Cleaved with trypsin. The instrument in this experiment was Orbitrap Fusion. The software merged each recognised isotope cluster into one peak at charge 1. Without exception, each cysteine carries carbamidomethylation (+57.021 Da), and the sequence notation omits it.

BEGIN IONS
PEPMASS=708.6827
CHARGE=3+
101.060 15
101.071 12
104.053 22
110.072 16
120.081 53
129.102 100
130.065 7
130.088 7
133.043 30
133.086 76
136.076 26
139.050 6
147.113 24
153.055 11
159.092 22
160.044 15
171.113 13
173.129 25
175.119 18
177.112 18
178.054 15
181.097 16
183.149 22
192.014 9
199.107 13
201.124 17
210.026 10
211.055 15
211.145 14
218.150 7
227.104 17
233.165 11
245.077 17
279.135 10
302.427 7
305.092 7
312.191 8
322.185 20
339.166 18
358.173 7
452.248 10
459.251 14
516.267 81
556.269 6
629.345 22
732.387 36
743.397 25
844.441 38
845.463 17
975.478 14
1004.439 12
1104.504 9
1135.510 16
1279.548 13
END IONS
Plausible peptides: {"KIDEVFIGSCMTNIGHFR": "99%"}
Calculated monoisotopic mass: 2123.0292 Da; Mass error: -1.4 ppm
Identified fragments: 175.119 -> y1, 322.185 -> y2, 459.251 -> y3, 516.267 -> y4, 629.345 -> y5, 743.397 -> y6, 844.441 -> y7, 975.478 -> y8, 1135.510 -> y9, 1279.548 -> y11, 732.387 -> b6, 845.463 -> b7, 305.092 -> internal GSC, 104.053 -> immonium M, 110.072 -> immonium H, 120.081 -> immonium F, 133.043 -> immonium C(cam)